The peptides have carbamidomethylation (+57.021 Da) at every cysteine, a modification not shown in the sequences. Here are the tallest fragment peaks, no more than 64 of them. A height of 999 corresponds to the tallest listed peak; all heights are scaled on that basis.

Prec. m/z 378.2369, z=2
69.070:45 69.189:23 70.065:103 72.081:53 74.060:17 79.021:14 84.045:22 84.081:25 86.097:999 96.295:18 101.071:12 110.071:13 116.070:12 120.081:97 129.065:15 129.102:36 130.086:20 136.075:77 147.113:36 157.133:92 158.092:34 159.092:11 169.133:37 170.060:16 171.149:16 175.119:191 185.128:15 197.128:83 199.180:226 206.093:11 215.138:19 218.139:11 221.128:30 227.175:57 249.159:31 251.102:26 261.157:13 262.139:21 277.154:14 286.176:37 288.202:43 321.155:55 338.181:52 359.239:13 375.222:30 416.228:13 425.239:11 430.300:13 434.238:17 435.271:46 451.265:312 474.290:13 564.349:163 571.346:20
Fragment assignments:
70.065: imm(P)
72.081: imm(V)
84.081: imm(K-NH3)
86.097: imm(L/I)
129.102: y1-H2O
130.086: y1-NH3
147.113: y1
157.133: a2
169.133: int. PV-CO
185.128: b2
197.128: int. PV
262.139: y2
286.176: y5^2
375.222: y3
425.239: int. PVLD
474.290: y4
571.346: y5
ID: ALPVLDK - 0.98
PTMs: none
Formula: C35H62N8O10
Calculated mass: 754.4589 Da
Precursor mass error: +0.5 ppm
Share of listed intensity explained: 48%
Protein: Farnesyl diphosphate synthase (ispA, P22939)
Position in protein: 204-210

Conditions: Taxonomy: Escherichia coli. Protein digestion was performed with trypsin. The instrument in this experiment was Q Exactive; ions were fragmented by HCD.